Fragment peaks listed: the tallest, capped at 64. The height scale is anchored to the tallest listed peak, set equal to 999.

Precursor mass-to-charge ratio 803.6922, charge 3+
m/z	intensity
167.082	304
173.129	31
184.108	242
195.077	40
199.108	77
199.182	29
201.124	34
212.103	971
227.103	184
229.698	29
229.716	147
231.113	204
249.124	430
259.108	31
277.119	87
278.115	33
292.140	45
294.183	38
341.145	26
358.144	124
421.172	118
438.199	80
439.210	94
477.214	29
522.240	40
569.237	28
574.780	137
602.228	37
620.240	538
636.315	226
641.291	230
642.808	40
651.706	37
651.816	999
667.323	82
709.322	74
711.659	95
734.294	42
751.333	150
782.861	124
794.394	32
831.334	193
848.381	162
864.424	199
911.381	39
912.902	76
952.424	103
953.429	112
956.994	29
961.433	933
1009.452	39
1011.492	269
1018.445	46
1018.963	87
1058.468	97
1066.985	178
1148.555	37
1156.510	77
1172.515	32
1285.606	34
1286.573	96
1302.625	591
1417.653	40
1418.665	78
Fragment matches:
y2 294.183
y6 636.315
y7 751.333
y8 864.424
y9 1011.492
y10 1148.555
y10^2 574.780
y12 1302.625
y12^2 651.816
y13 1417.653
y13^2 709.322
y14^2 782.861
y15^2 848.381
y16^2 912.902
y17^2 961.433
y18^2 1018.445
y19^2 1066.985
y19^3 711.659
b2 277.119
b19^2 1058.468
y12-17 1285.606
y17-18^2 952.424
y18-18^2 1009.452
b2-18 259.108
a2 249.124
PN-28 internal 184.108
PE-28 internal 199.108
PN internal 212.103
PE internal 227.103
PGH internal 292.140
NPE internal 341.145
PEM internal 358.144
PNPE internal 438.199
PGHF internal 439.210
PNPEM internal 569.237
PEMFD internal 620.240
PGHFLN[+0.9840] internal 667.323
Match: EFPNPEMFDPGHFLN[+0.9840]GNGNFK (confidence 98%)
Modifications: deamidation on N15
Chemical formula: C110H149N27O33S
Calculated mass: 2408.0532 Da
Explained intensity: 78%
Species: Mus musculus
Order not fixed by the main ion series: E1-F2, P10-G11, G16-N19, F20-K21

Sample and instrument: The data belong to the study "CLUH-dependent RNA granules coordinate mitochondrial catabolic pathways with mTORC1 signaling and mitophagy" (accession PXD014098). The material is from Mus musculus. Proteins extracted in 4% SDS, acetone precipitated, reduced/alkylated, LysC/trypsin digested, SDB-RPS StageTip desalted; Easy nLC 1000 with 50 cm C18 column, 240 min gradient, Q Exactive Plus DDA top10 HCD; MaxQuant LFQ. Recorded for this sample: material: primary hepatocytes; genotype: liver-specific Cluh knockout. The digest was prepared with trypsin. Fragmentation by HCD.